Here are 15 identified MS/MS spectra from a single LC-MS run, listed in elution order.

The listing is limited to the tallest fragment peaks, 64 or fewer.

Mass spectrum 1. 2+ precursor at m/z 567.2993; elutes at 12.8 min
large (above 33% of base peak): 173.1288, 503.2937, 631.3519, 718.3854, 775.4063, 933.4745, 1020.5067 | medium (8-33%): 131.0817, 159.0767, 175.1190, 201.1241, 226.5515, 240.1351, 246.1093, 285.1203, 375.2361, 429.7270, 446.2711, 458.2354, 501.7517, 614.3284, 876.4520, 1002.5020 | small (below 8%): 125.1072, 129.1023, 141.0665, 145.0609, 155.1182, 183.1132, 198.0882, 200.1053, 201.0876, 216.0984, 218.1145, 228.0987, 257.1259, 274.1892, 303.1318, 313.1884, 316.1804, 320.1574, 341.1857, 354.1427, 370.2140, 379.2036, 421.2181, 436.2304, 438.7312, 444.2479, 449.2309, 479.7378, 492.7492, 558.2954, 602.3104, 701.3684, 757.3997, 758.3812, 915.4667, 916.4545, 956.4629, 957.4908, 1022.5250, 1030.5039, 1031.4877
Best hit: LSGTGSQGATVR
Confidence: confident
Alternative assignments: nothing close
Explained peaks:
int. GT-CO: 131.0817
int. GT-H2O: 141.0665
int. SG: 145.0609
int. GT: 159.0767
a2: 173.1288
y1: 175.1190
b2-H2O: 183.1132
int. SQ-H2O: 198.0882
b2: 201.1241
int. SQ: 216.0984
int. SGT-H2O: 228.0987
b3-H2O: 240.1351
int. SGT: 246.1093
int. QGA: 257.1259
y2: 274.1892
int. SGTG: 303.1318
y6++: 316.1804
b4-H2O: 341.1857
y3: 375.2361
y8-H2O++: 379.2036
y9-H2O++: 429.7270
y9++: 438.7312
y4: 446.2711
y10-H2O++: 458.2354
y11-H2O++: 501.7517
y5: 503.2937
precursor-H2O++: 558.2954
y6-NH3: 614.3284
y6: 631.3519
y7: 718.3854
y8-H2O: 757.3997
y8-NH3: 758.3812
y8: 775.4063
y9: 876.4520
y10-H2O: 915.4667
y10-NH3: 916.4545
y10: 933.4745
y11-H2O: 1002.5020
y11: 1020.5067

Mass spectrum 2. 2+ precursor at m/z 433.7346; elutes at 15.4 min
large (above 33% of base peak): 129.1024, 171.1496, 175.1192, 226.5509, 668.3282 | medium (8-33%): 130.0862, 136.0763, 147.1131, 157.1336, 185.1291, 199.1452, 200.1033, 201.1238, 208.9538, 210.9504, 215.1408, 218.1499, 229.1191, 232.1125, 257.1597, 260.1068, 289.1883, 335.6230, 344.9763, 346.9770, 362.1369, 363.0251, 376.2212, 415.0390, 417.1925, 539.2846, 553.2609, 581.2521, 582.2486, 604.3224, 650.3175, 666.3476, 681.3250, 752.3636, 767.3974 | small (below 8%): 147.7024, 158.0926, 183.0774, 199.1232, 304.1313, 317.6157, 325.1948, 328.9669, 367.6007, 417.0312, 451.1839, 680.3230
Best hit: VVEYSAAK
Confidence: confident
Alternative assignments: nothing close
Explained peaks:
y1-H2O: 129.1024
y1-NH3: 130.0862
Y immonium: 136.0763
y1: 147.1131
a2: 171.1496
b2: 199.1452
y2-NH3: 201.1238
y2: 218.1499
y3: 289.1883
y4: 376.2212
int. EYSA: 451.1839
y5: 539.2846
y6-H2O: 650.3175
y6: 668.3282
y7: 767.3974

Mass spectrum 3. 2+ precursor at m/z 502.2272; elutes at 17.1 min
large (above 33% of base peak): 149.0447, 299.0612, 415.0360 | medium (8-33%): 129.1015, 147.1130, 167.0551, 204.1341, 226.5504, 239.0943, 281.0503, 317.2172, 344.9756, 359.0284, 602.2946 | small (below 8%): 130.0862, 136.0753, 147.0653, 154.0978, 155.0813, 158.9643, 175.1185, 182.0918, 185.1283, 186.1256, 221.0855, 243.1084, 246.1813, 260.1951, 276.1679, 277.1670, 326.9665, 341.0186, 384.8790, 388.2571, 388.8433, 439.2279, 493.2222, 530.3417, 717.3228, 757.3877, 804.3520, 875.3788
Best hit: QASDYYTR
Confidence: probable
Alternative assignments: nothing close
Explained peaks:
Y immonium: 136.0753
y1: 175.1185
b2-H2O: 182.0918
y2: 276.1679
y3: 439.2279
precursor-H2O++: 493.2222
y4: 602.2946
y5: 717.3228
y6: 804.3520
y7: 875.3788

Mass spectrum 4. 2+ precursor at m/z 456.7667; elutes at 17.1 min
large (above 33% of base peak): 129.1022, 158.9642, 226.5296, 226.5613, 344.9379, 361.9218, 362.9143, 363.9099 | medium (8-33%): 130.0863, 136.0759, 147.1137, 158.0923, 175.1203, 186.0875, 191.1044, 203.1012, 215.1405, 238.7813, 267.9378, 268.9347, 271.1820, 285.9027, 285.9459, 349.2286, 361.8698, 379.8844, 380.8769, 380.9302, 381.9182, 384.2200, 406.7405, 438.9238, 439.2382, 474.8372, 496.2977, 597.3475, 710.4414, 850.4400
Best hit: TTITIAHR
Confidence: probable
Alternative assignments: nothing close
Explained peaks:
y1-NH3: 158.0923
y1: 175.1203
b2: 203.1012
y4: 496.2977
y5: 597.3475
y6: 710.4414

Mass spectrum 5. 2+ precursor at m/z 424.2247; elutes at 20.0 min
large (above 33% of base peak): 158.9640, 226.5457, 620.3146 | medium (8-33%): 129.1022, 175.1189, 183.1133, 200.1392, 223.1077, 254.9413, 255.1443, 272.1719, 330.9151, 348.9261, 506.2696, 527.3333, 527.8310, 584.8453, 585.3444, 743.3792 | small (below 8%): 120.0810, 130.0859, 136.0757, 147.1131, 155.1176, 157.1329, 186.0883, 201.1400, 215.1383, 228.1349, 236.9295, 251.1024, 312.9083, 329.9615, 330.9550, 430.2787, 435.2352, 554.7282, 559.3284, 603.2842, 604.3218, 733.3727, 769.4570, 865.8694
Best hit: NLNAYPR
Confidence: confident
Alternative assignments: nothing close
Explained peaks:
Y immonium: 136.0757
y1: 175.1189
a2: 200.1392
a2 isotope: 201.1400
b2: 228.1349
y2-NH3: 255.1443
y2: 272.1719
y3: 435.2352
y4: 506.2696
y5-NH3: 603.2842
y5: 620.3146

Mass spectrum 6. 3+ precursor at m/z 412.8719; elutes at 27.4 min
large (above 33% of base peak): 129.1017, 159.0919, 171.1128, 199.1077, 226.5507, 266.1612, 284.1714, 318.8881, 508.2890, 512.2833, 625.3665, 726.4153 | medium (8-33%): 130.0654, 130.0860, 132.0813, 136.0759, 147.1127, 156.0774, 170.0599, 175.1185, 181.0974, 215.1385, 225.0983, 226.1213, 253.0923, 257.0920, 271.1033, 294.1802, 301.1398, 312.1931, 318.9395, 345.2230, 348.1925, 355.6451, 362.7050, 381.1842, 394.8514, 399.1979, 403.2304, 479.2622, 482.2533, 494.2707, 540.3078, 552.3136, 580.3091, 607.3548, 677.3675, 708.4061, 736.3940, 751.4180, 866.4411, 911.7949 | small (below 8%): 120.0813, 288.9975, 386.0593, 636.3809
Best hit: WSPDDKYVAR
Confidence: probable
Alternative assignments: nothing close
Explained peaks:
Y immonium: 136.0759
W immonium: 159.0919
y1: 175.1185
y3: 345.2230
y8++: 482.2533
y4: 508.2890
y5: 636.3809
y6: 751.4180
y7: 866.4411

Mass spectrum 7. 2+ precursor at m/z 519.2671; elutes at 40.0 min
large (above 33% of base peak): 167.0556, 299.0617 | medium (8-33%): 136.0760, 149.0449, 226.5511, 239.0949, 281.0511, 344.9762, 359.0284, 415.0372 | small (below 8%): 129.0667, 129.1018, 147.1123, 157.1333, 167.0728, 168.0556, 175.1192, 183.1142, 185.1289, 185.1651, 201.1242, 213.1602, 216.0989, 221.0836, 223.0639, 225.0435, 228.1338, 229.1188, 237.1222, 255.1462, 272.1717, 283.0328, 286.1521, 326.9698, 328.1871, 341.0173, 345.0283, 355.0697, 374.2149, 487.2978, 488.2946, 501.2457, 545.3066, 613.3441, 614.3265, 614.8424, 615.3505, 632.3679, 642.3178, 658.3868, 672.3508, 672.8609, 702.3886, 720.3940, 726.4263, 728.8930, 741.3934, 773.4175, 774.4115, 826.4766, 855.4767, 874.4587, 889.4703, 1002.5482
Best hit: YTDIAGLER
Confidence: probable
Alternative assignments: nothing close
Explained peaks:
Y immonium: 136.0760
y1: 175.1192
a2: 237.1222
y2-H2O: 286.1521
y5: 545.3066
y6: 658.3868
y7: 773.4175
y8: 874.4587

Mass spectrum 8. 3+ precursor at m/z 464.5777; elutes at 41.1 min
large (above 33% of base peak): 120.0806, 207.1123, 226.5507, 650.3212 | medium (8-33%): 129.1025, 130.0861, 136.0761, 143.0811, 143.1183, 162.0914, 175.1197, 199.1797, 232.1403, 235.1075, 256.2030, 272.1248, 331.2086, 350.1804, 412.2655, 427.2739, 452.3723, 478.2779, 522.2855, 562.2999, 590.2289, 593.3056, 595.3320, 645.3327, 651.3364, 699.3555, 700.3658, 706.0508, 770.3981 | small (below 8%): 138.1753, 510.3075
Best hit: RPVGQGFGDFVGR
Confidence: confident
Alternative assignments: nothing close
Explained peaks:
F immonium: 120.0806
y1: 175.1197
y2: 232.1403
y3: 331.2086
y4: 478.2779
y5: 593.3056
b6: 595.3320
y6: 650.3212

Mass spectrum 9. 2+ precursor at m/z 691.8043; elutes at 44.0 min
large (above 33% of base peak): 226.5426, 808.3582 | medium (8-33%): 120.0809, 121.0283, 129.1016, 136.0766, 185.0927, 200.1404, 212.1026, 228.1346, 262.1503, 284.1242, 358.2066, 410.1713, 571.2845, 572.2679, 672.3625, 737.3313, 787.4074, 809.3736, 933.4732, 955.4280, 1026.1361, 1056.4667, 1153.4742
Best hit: DPNTFASSC(+57.02)LDR
Confidence: probable
Alternative assignments: nothing close
Explained peaks:
F immonium: 120.0809
a2: 185.0927
b4-H2O: 410.1713
y6: 737.3313
y7: 808.3582
y8: 955.4280
y9: 1056.4667
y10-NH3: 1153.4742

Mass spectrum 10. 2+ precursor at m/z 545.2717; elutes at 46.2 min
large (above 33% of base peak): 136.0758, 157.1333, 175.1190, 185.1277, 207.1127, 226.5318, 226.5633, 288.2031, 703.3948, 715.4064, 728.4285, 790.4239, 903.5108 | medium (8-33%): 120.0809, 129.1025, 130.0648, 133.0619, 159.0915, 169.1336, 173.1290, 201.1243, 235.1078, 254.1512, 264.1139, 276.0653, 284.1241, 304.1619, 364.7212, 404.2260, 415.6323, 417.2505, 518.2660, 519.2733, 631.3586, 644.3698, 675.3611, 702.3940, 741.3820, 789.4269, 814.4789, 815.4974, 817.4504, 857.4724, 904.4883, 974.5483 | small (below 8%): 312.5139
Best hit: DC(+57.02)VAIAGDLR
Confidence: probable
Alternative assignments: nothing close
Explained peaks:
y1: 175.1190
b2: 276.0653
y2: 288.2031
y6: 644.3698
y7: 715.4064
y8: 814.4789
Looks chimeric with: LALSALNSAAR/2 at m/z 543.82, with b2 185.1277, y4 404.2260, y5 518.2660, y7 702.3940, y8 789.4269

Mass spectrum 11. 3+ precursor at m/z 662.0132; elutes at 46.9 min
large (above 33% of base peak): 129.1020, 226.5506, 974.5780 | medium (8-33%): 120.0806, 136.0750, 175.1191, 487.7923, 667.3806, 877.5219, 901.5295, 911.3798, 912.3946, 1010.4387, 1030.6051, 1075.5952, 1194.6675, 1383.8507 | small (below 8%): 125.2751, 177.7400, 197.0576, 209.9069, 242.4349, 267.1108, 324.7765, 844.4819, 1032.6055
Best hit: HATEEAGTNVPPILHELR
Confidence: probable
Alternative assignments: nothing close
Explained peaks:
y1: 175.1191
y8++: 487.7923
y5: 667.3806
y7: 877.5219
b9: 911.3798
y8: 974.5780
b10: 1010.4387

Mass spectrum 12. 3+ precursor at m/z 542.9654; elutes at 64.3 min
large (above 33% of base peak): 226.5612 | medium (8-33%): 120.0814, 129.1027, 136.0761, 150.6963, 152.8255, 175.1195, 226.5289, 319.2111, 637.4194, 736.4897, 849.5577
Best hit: QESSSASTLVHVLLR
Confidence: probable
Alternative assignments: nothing close
Explained peaks:
y1: 175.1195
y5++: 319.2111
y5: 637.4194
y6: 736.4897
y7: 849.5577

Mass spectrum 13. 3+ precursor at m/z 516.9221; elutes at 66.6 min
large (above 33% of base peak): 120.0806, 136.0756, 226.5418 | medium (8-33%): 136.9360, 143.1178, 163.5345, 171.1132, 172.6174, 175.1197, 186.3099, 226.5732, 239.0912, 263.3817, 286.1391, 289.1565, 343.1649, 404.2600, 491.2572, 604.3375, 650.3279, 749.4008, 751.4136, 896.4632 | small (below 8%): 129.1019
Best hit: YGDVAFFVMDTRK
Confidence: probable
Alternative assignments: nothing close
Explained peaks:
F immonium: 120.0806
y1-H2O: 129.1019
Y immonium: 136.0756
int. VA-CO: 143.1178
int. VA: 171.1132
int. DVA: 286.1391
y3: 404.2600
y5: 650.3279
y6: 749.4008
y7: 896.4632

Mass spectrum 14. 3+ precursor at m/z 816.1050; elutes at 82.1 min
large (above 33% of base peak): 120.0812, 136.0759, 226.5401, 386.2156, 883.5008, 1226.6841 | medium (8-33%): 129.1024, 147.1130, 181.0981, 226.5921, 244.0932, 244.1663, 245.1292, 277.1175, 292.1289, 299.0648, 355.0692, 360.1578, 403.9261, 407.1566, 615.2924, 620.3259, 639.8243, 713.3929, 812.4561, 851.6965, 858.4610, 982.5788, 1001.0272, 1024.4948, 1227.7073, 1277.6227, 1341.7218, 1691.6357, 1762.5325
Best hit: FEQGSPHLQPVGLVVDVSDVVPK
Confidence: probable
Alternative assignments: nothing close
Explained peaks:
F immonium: 120.0812
y1-H2O: 129.1024
y1: 147.1130
y2: 244.1663
b2: 277.1175
y8: 858.4610
b9: 1024.4948
y12: 1226.6841
b12: 1277.6227
Looks chimeric with: YQDPFVAVVIDPNR/2 at m/z 816.92, with b2 292.1289, y3 386.2156, b3 407.1566, y6 713.3929, y8 883.5008, y12 1341.7218

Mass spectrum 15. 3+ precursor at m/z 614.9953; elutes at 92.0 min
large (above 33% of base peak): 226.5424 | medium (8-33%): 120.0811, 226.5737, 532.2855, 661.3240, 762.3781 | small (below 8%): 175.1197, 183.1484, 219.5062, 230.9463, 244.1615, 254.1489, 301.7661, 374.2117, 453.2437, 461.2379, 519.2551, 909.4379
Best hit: AGGPGLPLSALFTEASAQR
Confidence: probable
Alternative assignments: nothing close
Explained peaks:
F immonium: 120.0811
y1: 175.1197
y3: 374.2117
b6: 453.2437
y4: 461.2379
y5: 532.2855
y6: 661.3240
y7: 762.3781
y8: 909.4379

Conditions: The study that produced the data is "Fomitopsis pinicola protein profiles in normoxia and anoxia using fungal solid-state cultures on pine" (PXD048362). The origin of the sample is Fomitopsis pinicola. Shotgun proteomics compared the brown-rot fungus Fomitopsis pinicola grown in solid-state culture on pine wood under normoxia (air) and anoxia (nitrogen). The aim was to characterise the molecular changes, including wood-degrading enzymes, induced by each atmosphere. Digestion of the proteins employed trypsin. Instrument: Orbitrap Exploris 480.